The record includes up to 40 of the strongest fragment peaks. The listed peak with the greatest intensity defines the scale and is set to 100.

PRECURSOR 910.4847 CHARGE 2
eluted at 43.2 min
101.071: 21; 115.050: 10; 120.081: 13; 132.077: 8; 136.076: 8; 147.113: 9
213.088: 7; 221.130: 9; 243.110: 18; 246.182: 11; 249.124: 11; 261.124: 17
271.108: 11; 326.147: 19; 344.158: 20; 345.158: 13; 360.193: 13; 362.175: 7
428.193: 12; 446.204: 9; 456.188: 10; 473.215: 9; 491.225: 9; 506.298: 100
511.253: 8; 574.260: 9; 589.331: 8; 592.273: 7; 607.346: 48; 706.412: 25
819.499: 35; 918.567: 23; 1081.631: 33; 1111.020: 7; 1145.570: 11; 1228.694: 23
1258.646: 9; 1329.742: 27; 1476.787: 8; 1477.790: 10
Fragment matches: y1 (147.113); y2 (246.182); y4 (506.298); y5 (607.346); y6 (706.412); y7 (819.499); y8 (918.567); y9 (1081.631); y10 (1228.694); y11 (1329.742); b2 (115.050); b3 (243.110); b4 (344.158); b5 (491.225); b6 (592.273); y5-H2O (589.331); b4-H2O (326.147); b5-H2O (473.215); b6-H2O (574.260); int TF-CO (221.130); int TF (249.124); int PY (261.124); int PYV (360.193); int TPY (362.175); int TFYV (511.253); Imm-Q (101.071); Imm-F (120.081); Imm-Y (136.076)
Proposed peptide: GGQTFTFYVIVTPYVK [confident]
Mods: none
Elemental formula: C89H130N18O23
Error: -0.4 ppm
Explained intensity: 83%
Bond coverage: 13 of 15
Observed mass: 1818.955 Da
Order not fixed by the main ion series: P13-Y14

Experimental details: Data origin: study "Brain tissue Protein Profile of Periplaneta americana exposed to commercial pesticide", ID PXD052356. Material from Periplaneta americana was analysed. Protease for the digest: trypsin. Mass spectrometer Q Exactive, fragmentation HCD.